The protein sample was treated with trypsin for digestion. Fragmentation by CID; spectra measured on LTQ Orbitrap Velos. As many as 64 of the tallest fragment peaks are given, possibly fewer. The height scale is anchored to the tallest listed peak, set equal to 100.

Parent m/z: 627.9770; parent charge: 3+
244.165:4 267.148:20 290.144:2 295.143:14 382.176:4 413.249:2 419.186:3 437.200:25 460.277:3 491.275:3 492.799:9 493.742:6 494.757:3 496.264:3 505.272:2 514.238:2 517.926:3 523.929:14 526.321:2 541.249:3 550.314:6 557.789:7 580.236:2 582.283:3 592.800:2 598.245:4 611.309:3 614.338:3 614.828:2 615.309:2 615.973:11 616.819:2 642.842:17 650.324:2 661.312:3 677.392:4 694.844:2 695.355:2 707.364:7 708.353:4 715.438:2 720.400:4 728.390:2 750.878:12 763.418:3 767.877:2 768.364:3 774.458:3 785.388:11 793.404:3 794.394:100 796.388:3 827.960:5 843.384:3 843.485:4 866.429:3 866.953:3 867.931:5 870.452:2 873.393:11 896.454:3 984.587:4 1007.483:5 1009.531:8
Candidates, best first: {"FFSSEGLKLPDELEDR": "firm"}
Modified residues: none; Matched intensity: 64%; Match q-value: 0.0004
Annotation: y2+ 290.144; y3+ 419.186; y5+ 661.312; y7+ 873.393; y7++ 437.200; y8++ 493.742; y9++ 557.789; y11++ 642.842; y12++ 707.364; y13++ 750.878; y14++ 794.394; y15++ 867.931; b2+ 295.143; b3+ 382.176; b5+ 598.245; b8+ 896.454; b9+ 1009.531; b9++ 505.272; b11++ 611.309; y14-H2O++ 785.388; b5-H2O+ 580.236; b9-H2O++ 496.264; a2+ 267.148